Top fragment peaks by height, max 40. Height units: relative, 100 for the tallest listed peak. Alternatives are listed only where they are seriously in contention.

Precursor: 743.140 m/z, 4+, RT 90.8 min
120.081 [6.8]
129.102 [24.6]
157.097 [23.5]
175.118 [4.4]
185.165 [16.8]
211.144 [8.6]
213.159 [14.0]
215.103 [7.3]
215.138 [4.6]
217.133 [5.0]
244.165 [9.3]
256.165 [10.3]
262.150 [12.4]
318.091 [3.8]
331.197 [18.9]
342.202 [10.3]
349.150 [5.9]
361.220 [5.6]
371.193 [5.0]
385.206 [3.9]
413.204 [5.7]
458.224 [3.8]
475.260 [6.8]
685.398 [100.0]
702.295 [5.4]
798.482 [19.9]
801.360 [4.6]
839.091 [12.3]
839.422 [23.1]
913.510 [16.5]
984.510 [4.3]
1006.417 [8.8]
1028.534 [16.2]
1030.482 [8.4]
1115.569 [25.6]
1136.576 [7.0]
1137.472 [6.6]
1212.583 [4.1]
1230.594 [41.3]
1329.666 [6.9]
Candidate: IVEIPFN[Deamidated]STNKYQLSIHKNPNASEPK
Posterior probability: 20%
Alternative assignments: IVEIPFNSTN[Deamidated]KYQLSIHKNPNASEPK (20%); IVEIPFNSTNKYQ[Deamidated]LSIHKNPNASEPK (10%); something unlisted (50%)
Observed mass: 2968.531 Da
Annotation for the leading candidate: 120.081 [immonium F], 129.102 [y1-H2O], 185.165 [a2], 213.159 [b2], 244.165 [y2], 342.202 [b3], 839.091 [y22^3+], 839.422 [y22^3+ M+1], 984.510 [y9]

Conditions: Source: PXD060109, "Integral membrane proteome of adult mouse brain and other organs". The biological source of the sample is Mus musculus. The sample: genotype: wild type; material: intestine; extract: integral membrane fraction (carbonate-extracted); time: adult. The peptides result from digestion with trypsin.